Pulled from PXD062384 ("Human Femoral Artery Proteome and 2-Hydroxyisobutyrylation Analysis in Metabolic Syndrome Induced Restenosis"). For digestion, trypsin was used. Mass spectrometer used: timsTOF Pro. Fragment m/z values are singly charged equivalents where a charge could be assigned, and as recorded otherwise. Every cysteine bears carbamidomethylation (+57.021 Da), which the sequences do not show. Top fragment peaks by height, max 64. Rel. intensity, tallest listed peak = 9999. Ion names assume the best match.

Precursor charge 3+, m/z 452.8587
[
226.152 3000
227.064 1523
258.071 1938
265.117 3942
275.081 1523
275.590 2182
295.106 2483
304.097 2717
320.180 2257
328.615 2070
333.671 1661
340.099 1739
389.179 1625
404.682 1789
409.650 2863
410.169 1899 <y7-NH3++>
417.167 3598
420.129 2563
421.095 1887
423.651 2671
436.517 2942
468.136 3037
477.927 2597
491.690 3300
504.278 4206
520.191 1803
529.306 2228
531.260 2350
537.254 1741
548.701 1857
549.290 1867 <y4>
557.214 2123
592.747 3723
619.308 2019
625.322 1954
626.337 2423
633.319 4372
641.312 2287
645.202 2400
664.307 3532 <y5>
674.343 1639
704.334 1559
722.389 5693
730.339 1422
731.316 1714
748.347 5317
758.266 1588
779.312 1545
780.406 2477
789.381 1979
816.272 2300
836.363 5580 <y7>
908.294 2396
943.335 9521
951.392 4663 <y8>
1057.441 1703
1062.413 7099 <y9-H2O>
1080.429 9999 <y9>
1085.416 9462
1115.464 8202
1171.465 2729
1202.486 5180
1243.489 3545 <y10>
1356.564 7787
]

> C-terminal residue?
R, arginine.

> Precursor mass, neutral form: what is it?
The expression (m/z − 1.00728) × 3 evaluates to 1355.554 Da.

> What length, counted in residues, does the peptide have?
Length: 11 residues.

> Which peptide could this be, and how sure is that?
IYEDGDDDMKR
Confidence: highly likely

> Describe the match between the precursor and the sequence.
Compared with the calculated m/z (452.8627), the error amounts to -8.9 ppm.

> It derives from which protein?
Calcyclin-binding protein (CACYBP, Q9HB71), residues 198 to 208.

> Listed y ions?
y4, y5, y7, y8, y9 and y10.